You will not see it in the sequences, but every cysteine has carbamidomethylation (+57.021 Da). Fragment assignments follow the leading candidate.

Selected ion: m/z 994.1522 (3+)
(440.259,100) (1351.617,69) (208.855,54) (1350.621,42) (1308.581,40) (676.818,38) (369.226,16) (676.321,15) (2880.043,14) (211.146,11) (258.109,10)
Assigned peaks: 258.109: b3; 440.259: y4; 1350.621: y12; 1351.617: y12+i
Sequence: GEAAIDLAAGHDGEPLLPGTYVDYDPAPR (prob. 60%)
Measured neutral mass: 2979.435 Da

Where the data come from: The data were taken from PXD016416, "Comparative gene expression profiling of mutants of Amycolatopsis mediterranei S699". Sample organism: Amycolatopsis mediterranei S699. Sample details: material: cells. Enzymatic digestion was performed using trypsin. The instrument used was Q Exactive.